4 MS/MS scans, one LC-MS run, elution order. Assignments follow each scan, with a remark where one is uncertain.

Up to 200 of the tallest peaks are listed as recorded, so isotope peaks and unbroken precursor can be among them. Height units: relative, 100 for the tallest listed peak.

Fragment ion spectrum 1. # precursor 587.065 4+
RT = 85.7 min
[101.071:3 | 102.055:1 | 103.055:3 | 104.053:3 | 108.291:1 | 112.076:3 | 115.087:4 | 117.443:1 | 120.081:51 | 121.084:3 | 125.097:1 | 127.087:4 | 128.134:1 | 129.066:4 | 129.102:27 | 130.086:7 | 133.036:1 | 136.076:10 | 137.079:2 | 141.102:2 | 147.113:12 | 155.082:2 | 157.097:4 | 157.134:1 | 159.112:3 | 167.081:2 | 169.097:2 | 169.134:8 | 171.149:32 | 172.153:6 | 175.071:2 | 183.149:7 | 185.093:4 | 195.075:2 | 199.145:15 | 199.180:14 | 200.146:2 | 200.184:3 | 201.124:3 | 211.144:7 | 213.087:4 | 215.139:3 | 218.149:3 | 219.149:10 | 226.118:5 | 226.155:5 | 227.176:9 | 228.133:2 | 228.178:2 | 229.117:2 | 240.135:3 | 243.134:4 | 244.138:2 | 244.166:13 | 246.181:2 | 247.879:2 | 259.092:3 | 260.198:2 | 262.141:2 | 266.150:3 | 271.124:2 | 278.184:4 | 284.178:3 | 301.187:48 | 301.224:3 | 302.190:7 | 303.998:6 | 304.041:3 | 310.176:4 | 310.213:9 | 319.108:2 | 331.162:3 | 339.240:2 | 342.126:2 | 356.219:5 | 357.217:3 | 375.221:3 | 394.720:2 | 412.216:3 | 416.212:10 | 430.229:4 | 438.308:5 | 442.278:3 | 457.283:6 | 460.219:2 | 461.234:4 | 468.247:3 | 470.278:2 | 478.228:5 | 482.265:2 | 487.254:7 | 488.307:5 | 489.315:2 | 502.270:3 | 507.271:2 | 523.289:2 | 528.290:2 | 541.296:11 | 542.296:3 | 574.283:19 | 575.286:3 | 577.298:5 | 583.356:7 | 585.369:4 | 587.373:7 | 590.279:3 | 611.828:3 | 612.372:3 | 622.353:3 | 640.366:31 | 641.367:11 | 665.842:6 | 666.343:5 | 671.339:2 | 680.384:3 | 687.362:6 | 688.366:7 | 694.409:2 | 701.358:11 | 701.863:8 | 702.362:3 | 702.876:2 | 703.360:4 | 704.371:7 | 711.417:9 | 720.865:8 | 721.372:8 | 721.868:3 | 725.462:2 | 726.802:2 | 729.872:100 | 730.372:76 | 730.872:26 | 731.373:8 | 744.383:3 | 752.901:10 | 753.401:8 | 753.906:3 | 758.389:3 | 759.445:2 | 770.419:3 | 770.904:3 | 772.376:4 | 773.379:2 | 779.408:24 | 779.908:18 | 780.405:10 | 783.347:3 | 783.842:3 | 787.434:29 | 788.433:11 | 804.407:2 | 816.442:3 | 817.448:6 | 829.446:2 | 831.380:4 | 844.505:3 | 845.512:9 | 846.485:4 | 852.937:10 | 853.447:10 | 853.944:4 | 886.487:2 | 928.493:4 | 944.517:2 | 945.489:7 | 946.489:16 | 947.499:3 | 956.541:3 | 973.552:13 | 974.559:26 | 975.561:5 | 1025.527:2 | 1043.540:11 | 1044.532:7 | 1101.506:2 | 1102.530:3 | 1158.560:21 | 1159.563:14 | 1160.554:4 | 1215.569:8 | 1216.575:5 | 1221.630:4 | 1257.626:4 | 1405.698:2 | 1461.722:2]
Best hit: SDKPIVFVGAMRPSTALSADGPK isolated at M+1
How sure: almost certain
Alternatives: none in contention
Cleavages seen: 17 of 22
Matched peaks: {"101.071": "int(GA-CO)", "104.053": "M immonium", "120.081": "F immonium", "121.084": "F immonium isotope", "127.087": "int(GP-CO)", "129.066": "int(GA)", "129.102": "y1-H2O+", "130.086": "y1-NH3+", "147.113": "y1+", "155.082": "int(GP)", "157.097": "int(VG)", "167.081": "int(PS-H2O)", "175.071": "a2+", "183.149": "int(PI-CO)", "185.093": "int(PS)", "201.124": "int(LS)", "211.144": "int(PI)", "226.155": "y2-H2O+", "228.133": "int(VGA)", "244.166": "y2+", "301.187": "y3+", "302.190": "y3+ isotope", "310.213": "int(PIV)", "331.162": "b3+", "339.240": "int(KPI)", "416.212": "y4+", "430.229": "y9++", "438.308": "int(KPIV)", "457.283": "int(PIVF)", "487.254": "y5+", "523.289": "b5-H2O+", "541.296": "b5+", "542.296": "b5+ isotope", "574.283": "y6+", "575.286": "y6+ isotope", "612.372": "a6+", "622.353": "b6-H2O+", "640.366": "b6+", "641.367": "b6+ isotope", "665.842": "y13++", "666.343": "y13++ isotope", "687.362": "y7+", "688.366": "y7+ isotope", "701.358": "y14++", "701.863": "y14++ isotope", "702.362": "y14++ 2nd isotope", "720.865": "y15-H2O++", "721.372": "y15-H2O++ isotope", "721.868": "y15-H2O++ 2nd isotope", "729.872": "y15++", "730.372": "y15++ isotope", "730.872": "y15++ 2nd isotope", "731.373": "y15++ 3rd isotope", "770.419": "b7-NH3+", "770.904": "y16-NH3++", "779.408": "y16++", "779.908": "y16++ isotope", "780.405": "y16++ 2nd isotope", "787.434": "b7+", "788.433": "b7+ isotope", "829.446": "b16++", "852.937": "y17++", "946.489": "y10+", "947.499": "y10+ isotope", "1025.527": "y11-H2O+", "1043.540": "y11+"}

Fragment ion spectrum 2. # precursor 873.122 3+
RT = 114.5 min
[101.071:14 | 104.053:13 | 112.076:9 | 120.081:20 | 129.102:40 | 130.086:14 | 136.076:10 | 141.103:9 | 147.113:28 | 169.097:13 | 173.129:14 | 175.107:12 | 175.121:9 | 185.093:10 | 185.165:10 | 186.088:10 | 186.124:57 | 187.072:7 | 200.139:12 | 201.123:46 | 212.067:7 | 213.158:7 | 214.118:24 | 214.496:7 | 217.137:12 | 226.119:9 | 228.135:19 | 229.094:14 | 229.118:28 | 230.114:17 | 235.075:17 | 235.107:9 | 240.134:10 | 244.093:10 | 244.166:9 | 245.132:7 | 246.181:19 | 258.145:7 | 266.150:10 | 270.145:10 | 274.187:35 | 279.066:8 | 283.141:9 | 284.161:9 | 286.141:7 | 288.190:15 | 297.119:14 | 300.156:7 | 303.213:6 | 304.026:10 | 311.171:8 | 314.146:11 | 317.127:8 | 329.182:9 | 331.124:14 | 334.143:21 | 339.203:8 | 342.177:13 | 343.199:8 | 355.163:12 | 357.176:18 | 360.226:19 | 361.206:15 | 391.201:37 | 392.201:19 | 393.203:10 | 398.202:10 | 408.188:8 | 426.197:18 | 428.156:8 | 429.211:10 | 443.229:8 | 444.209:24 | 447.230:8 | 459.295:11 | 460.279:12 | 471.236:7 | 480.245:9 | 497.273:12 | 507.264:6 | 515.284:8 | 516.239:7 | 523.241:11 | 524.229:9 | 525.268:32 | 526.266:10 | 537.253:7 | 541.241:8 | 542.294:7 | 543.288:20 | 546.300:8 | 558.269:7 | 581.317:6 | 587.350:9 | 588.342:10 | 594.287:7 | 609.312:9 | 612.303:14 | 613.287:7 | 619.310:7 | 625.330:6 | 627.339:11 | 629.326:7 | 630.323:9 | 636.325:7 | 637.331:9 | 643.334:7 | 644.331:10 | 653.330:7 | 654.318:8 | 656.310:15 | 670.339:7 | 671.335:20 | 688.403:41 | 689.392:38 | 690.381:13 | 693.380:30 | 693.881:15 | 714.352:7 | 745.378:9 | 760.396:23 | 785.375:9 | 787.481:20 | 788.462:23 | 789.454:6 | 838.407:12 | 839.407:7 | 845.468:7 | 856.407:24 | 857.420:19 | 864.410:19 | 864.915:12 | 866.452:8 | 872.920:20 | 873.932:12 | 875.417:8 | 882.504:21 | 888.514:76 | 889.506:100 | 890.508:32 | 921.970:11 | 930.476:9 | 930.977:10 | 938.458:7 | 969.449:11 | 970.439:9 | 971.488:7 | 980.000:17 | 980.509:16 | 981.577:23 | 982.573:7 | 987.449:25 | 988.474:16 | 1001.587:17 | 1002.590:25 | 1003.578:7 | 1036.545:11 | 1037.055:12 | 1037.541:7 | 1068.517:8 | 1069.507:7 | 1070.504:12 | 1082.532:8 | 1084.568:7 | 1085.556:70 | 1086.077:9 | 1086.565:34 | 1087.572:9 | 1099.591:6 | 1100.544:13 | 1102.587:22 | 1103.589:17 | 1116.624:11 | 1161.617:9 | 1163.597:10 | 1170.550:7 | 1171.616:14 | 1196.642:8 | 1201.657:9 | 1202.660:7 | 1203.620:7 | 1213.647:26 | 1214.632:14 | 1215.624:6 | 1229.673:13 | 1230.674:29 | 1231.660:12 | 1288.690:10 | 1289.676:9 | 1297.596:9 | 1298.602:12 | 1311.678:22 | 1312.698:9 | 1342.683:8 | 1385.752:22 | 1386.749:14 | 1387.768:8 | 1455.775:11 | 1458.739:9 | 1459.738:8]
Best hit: ADLGSVQGQMISTVNN(deam)ITVTQVNVK
How sure: about even
Alternatives: ADLGSVQGQMISTVNNITVTQVN(deam)VK, about even
Positional isomers that this scan does not fully resolve.
Matched peaks for the first candidate: {"101.071": "Q immonium", "104.053": "M immonium", "129.102": "y1-H2O+", "130.086": "y1-NH3+", "147.113": "y1+", "187.072": "b2+", "240.134": "int(LGS-H2O)", "246.181": "y2+", "258.145": "int(LGS)", "286.141": "int(DLG)", "300.156": "b3+", "314.146": "int(QGQ)", "317.127": "int(GQM)", "329.182": "a4+", "342.177": "int(QVN)", "343.199": "y3-NH3+", "357.176": "b4+", "360.226": "y3+", "426.197": "b5-H2O+", "444.209": "b5+", "459.295": "y4+", "525.268": "b6-H2O+", "587.350": "y5+", "653.330": "b7-H2O+", "654.318": "b7-NH3+", "671.335": "b7+", "688.403": "y6+", "787.481": "y7+", "838.407": "b9-H2O+", "839.407": "b9-H2O+ isotope", "856.407": "b9+", "888.514": "y8+", "969.449": "b10-H2O+", "970.439": "b10-NH3+", "987.449": "b10+", "1001.587": "y9+", "1082.532": "b11-H2O+", "1099.591": "y10-NH3+", "1100.544": "b11+", "1116.624": "y10+", "1170.550": "b12-NH3+", "1213.647": "y11-NH3+", "1230.674": "y11+", "1312.698": "y12-NH3+"}

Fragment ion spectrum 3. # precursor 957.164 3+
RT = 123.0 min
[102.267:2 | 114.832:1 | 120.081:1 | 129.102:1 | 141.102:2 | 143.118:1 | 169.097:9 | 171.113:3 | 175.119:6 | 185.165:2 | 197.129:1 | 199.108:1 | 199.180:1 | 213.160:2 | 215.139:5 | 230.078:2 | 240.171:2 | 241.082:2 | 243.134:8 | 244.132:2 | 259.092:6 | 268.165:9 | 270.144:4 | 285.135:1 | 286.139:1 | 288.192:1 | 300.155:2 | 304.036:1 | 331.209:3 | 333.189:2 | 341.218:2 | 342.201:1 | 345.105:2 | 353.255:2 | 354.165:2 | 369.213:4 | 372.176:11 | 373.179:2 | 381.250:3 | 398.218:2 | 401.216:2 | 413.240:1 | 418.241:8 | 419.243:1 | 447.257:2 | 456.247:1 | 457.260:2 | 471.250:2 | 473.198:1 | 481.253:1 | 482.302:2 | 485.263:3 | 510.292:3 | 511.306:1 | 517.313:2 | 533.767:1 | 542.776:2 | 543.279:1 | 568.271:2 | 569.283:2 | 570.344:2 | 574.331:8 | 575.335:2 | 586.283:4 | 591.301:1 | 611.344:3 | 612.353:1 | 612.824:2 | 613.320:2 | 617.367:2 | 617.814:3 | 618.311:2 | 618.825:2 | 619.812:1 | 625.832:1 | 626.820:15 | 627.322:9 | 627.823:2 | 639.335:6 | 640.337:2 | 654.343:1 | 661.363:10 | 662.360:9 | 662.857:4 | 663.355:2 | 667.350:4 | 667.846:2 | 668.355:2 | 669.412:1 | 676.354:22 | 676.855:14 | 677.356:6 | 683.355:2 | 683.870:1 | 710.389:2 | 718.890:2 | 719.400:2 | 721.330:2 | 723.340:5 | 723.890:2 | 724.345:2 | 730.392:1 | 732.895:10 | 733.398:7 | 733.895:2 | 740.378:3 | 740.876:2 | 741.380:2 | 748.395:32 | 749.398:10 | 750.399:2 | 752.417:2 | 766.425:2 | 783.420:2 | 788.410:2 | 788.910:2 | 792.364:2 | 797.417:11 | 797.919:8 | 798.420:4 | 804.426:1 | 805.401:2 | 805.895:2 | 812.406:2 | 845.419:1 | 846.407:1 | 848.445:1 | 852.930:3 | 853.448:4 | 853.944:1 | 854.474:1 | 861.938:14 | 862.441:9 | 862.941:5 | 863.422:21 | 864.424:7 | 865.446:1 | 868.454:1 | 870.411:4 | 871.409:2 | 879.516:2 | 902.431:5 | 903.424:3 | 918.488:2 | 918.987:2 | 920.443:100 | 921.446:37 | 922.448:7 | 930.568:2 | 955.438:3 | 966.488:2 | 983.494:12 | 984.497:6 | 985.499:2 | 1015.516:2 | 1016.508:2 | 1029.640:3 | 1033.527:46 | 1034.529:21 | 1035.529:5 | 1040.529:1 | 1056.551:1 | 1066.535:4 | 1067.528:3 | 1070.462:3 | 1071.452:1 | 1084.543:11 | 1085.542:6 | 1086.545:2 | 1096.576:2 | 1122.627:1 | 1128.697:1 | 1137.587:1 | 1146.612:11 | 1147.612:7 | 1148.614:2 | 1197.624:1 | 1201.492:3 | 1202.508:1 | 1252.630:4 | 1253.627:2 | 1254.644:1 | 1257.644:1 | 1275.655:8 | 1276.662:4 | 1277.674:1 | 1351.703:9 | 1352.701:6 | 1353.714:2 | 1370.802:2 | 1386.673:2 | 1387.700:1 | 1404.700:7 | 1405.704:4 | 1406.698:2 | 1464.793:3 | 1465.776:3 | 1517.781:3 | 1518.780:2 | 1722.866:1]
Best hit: N(deam)NDKIHFITPAVIEEILGDSSGVSGVR isolated at M+1
How sure: more likely than not
Alternatives: NN(deam)DKIHFITPAVIEEILGDSSGVSGVR isolated at M+1, less likely
Matched peaks for the first candidate: {"120.081": "F immonium", "141.102": "int(PA-CO)", "143.118": "int(AV-CO)", "169.097": "int(PA)", "171.113": "int(AV)", "175.119": "y1+", "185.165": "int(VI-CO)", "197.129": "int(IT-H2O)", "199.108": "int(TP)", "213.160": "int(VI)", "215.139": "int(IT)", "230.078": "b2+", "241.082": "int(EE-H2O)", "243.134": "int(IE)", "259.092": "int(EE)", "268.165": "int(PAV)", "270.144": "int(TPA)", "285.135": "b5-NH3++", "286.139": "int(LGD)", "331.209": "y3+", "342.201": "int(VIE)", "345.105": "b3+", "354.165": "int(IEE-H2O)", "369.213": "int(TPAV)", "372.176": "int(IEE)", "373.179": "int(IEE) isotope", "381.250": "int(PAVI)", "398.218": "int(IHF)", "401.216": "y4-NH3+", "413.240": "int(AVIE)", "418.241": "y4+", "419.243": "y4+ isotope", "473.198": "b4+", "485.263": "int(IEEI)", "510.292": "int(PAVIE)", "511.306": "int(IHFI)", "517.313": "y5+", "533.767": "b9-H2O++", "542.776": "b9++", "543.279": "b9++ isotope", "568.271": "b5-H2O+", "574.331": "y6+", "575.335": "y6+ isotope", "586.283": "b5+", "591.301": "b10++", "617.814": "b11-H2O++", "618.311": "b11-H2O++ isotope", "626.820": "b11++", "627.322": "b11++ isotope", "627.823": "b11++ 2nd isotope", "639.335": "int(PAVIEE)", "640.337": "int(PAVIEE) isotope", "661.363": "y7+", "667.350": "b12-H2O++", "667.846": "b12-H2O++ isotope", "676.354": "b12++", "676.855": "b12++ isotope", "677.356": "b12++ 2nd isotope", "723.340": "b6+", "723.890": "b13-H2O++", "724.345": "b6+ isotope", "730.392": "y8-H2O+", "732.895": "b13++", "733.398": "b13++ isotope", "733.895": "b13++ 2nd isotope", "748.395": "y8+", "749.398": "y8+ isotope", "750.399": "y8+ 2nd isotope", "788.410": "b14-H2O++", "788.910": "b14-NH3++", "797.417": "b14++", "797.919": "b14++ isotope", "798.420": "b14++ 2nd isotope", "845.419": "y9-H2O+", "852.930": "b15-H2O++", "861.938": "b15++", "862.441": "b15++ isotope", "862.941": "b15++ 2nd isotope", "863.422": "y9+", "864.424": "y9+ isotope", "870.411": "b7+", "871.409": "b7+ isotope", "902.431": "y10-H2O+", "918.488": "b16++", "918.987": "b16++ isotope", "920.443": "y10+", "921.446": "y10+ isotope", "922.448": "y10+ 2nd isotope", "983.494": "b8+", "984.497": "b8+ isotope", "985.499": "b8+ 2nd isotope", "1015.516": "y11-H2O+", "1033.527": "y11+", "1034.529": "y11+ isotope", "1035.529": "y11+ 2nd isotope", "1056.551": "a9+", "1066.535": "b9-H2O+", "1084.543": "b9+", "1085.542": "b9+ isotope", "1086.545": "b9+ 2nd isotope", "1146.612": "y12+", "1147.612": "y12+ isotope", "1148.614": "y12+ 2nd isotope", "1252.630": "b11+", "1253.627": "b11+ isotope", "1257.644": "y13-H2O+", "1275.655": "y13+", "1276.662": "y13+ isotope", "1277.674": "y13+ 2nd isotope", "1351.703": "b12+", "1352.701": "b12+ isotope", "1353.714": "b12+ 2nd isotope", "1404.700": "y14+", "1405.704": "y14+ isotope", "1406.698": "y14+ 2nd isotope", "1464.793": "b13+", "1517.781": "y15+", "1518.780": "y15+ isotope", "1722.866": "b15+"}

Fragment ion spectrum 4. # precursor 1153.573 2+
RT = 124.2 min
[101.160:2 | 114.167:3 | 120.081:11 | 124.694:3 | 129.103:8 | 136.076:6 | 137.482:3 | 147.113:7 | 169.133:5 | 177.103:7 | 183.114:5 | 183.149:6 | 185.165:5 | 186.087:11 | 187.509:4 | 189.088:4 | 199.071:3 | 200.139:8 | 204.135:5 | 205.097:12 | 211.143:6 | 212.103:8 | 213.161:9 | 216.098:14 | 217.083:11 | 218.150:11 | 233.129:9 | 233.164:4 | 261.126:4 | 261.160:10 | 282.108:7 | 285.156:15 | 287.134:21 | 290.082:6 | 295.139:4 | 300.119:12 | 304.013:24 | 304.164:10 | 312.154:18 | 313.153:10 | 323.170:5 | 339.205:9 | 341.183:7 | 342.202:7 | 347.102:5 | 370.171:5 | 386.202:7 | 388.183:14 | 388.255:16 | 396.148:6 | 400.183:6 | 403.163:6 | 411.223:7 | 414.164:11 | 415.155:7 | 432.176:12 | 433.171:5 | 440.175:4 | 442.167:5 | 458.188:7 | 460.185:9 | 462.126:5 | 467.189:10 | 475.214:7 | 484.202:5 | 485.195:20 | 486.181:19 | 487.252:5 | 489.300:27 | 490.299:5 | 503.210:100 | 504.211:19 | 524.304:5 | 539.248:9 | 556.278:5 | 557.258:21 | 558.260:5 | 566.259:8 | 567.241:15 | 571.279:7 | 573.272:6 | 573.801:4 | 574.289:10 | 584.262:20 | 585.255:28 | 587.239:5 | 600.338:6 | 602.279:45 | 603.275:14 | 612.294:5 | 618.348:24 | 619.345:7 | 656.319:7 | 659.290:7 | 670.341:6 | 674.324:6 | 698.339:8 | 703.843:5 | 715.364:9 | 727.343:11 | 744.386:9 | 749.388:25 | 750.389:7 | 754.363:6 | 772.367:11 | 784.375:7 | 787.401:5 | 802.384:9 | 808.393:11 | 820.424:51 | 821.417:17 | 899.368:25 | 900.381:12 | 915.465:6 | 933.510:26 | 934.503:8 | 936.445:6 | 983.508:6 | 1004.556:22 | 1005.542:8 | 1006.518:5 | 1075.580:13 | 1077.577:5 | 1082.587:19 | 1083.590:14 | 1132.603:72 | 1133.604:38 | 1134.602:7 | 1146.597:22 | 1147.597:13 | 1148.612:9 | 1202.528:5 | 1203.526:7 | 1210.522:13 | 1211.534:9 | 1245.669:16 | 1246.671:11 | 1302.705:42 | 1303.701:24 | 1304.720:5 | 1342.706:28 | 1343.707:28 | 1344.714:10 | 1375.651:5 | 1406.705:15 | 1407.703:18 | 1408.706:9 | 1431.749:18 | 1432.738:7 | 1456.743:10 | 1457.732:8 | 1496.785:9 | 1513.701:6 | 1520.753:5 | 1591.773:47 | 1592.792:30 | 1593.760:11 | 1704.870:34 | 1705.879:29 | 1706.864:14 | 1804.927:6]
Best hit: N(deam)TTNAVIC(cam)EGIGAAIAMETGIAK
How sure: about even
Alternatives: NTTN(deam)AVIC(cam)EGIGAAIAMETGIAK, about even
Positional isomers that this scan does not fully resolve.
Matched peaks for the first candidate: {"129.103": "y1-H2O+", "147.113": "y1+", "185.165": "int(VI-CO)", "186.087": "int(NA)", "189.088": "a2+", "199.071": "b2-H2O+", "200.139": "y2-H2O+", "213.161": "int(VI)", "216.098": "int(TN)", "217.083": "b2+", "218.150": "y2+", "285.156": "int(NAV)", "287.134": "int(TNA)", "290.082": "int(C(cam)E)", "300.119": "b3-H2O+", "347.102": "int(C(cam)EG)", "386.202": "int(TNAV)", "388.183": "int(TTNA)", "388.255": "y4+", "403.163": "int(IC(cam)E)", "414.164": "b4-H2O+", "432.176": "b4+", "460.185": "int(IC(cam)EG)", "475.214": "a5+", "485.195": "b5-H2O+", "486.181": "b5-NH3+", "489.300": "y5+", "490.299": "y5+ isotope", "503.210": "b5+", "504.211": "b5+ isotope", "584.262": "b6-H2O+", "585.255": "b6-NH3+", "600.338": "y6-H2O+", "602.279": "b6+", "618.348": "y6+", "698.339": "b7-NH3+", "715.364": "b7+", "749.388": "y7+", "750.389": "y7+ isotope", "787.401": "y16-H2O++", "820.424": "y8+", "933.510": "y9+", "1004.556": "y10+", "1075.580": "y11+", "1132.603": "y12+", "1133.604": "y12+ isotope", "1134.602": "y12+ 2nd isotope", "1302.705": "y14+", "1303.701": "y14+ isotope", "1431.749": "y15+", "1591.773": "y16+", "1704.870": "y17+", "1705.879": "y17+ isotope"}

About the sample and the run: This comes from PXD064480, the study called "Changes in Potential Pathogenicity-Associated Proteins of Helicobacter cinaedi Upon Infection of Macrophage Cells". Taxon: Helicobacter cinaedi CCUG 18818 = ATCC BAA-847. Sample conditions: strain: ATCC BAA-847. Enzyme: trypsin. Analysis was carried out on Q Exactive HF.